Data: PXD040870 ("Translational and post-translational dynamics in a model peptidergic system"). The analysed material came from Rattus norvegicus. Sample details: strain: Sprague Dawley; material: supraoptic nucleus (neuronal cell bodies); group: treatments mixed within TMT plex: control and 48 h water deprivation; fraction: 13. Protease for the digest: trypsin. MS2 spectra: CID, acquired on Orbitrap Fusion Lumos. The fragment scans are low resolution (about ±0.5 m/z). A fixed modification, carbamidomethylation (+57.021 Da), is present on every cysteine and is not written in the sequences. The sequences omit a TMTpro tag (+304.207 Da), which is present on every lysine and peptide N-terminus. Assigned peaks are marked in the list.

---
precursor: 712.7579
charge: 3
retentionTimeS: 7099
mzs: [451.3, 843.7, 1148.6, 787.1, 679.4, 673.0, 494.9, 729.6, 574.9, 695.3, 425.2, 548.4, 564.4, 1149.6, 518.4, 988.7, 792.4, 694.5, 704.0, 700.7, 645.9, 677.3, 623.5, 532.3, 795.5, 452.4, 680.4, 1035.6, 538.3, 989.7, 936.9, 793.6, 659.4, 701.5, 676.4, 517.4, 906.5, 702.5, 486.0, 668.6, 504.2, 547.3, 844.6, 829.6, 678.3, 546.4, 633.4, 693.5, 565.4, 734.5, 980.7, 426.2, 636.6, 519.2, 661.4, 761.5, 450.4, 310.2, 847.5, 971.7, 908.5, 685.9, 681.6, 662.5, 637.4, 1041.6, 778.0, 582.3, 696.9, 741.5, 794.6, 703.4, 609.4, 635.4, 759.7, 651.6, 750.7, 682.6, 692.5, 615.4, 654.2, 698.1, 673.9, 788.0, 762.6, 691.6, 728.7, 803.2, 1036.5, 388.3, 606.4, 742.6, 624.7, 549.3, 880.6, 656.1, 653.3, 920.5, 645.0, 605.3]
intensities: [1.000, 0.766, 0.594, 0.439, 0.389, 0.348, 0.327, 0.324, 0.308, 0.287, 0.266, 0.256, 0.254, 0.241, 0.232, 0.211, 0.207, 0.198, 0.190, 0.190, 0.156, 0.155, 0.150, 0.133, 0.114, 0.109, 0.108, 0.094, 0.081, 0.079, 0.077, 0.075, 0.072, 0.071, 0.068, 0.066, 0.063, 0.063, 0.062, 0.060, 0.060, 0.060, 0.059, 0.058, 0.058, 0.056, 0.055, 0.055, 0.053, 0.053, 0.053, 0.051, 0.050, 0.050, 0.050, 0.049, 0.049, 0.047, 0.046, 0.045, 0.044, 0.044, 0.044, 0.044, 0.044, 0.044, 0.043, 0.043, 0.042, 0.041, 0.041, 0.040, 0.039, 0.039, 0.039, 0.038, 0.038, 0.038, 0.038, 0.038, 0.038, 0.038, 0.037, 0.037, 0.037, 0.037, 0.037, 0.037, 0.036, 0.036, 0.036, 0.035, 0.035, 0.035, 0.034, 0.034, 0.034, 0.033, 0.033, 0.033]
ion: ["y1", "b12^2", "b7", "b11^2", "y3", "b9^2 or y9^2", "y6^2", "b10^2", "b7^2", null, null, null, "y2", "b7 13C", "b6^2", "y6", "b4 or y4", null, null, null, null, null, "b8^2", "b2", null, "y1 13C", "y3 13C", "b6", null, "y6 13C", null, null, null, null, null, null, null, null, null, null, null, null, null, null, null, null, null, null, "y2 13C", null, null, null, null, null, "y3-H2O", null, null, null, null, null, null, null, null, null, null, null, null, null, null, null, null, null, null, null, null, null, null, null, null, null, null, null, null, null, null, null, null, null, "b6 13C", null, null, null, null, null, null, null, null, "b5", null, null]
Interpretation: NLPYQDLPVLDIK (firm)
Modifications: only the fixed ones; Chemical formula: C87[13C]14H164N18[15N]4O27; Monoisotopic mass: 2135.2487 Da; Bond coverage: 8 of 12; Cleavage: one end was not made by the enzyme; Residues whose order the peaks leave open: N1-L2, P3-Q5, V9-L10